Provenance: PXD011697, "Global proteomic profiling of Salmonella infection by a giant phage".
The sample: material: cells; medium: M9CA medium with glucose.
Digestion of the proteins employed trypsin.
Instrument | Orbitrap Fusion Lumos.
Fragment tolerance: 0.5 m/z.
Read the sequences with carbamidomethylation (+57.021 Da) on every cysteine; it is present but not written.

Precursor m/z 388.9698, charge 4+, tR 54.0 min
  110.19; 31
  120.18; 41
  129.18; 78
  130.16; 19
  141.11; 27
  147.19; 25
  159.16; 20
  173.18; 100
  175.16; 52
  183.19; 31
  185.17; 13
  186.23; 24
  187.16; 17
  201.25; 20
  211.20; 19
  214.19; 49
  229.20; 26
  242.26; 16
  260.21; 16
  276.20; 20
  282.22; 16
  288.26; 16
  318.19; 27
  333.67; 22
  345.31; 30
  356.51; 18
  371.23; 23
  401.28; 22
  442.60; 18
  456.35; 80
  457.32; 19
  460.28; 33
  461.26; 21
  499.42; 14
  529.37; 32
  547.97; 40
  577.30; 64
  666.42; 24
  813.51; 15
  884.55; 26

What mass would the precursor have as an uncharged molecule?
1551.850 Da, where the mass equals 4 times (m/z − 1.00728).

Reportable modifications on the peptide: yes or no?
None to report.

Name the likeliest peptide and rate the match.
ADSGKPLAFHQLIR (99%)

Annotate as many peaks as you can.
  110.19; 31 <imm H>
  120.18; 41 <imm F>
  129.18; 78 <none>
  130.16; 19 <none>
  141.11; 27 <none>
  147.19; 25 <none>
  159.16; 20 <a2>
  173.18; 100 <none>
  175.16; 52 <y1>
  183.19; 31 <none>
  185.17; 13 <none>
  186.23; 24 <none>
  187.16; 17 <none>
  201.25; 20 <y3(2+)>
  211.20; 19 <none>
  214.19; 49 <none>
  229.20; 26 <none>
  242.26; 16 <none>
  260.21; 16 <none>
  276.20; 20 <none>
  282.22; 16 <none>
  288.26; 16 <y2>
  318.19; 27 <none>
  333.67; 22 <none>
  345.31; 30 <none>
  356.51; 18 <none>
  371.23; 23 <none>
  401.28; 22 <y3>
  442.60; 18 <none>
  456.35; 80 <y12(3+)>
  457.32; 19 <none>
  460.28; 33 <b13(3+)>
  461.26; 21 <none>
  499.42; 14 <y8(2+)>
  529.37; 32 <y4>
  547.97; 40 <y9(2+)>
  577.30; 64 <none>
  666.42; 24 <y5>
  813.51; 15 <y6>
  884.55; 26 <y7>

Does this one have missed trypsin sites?
None.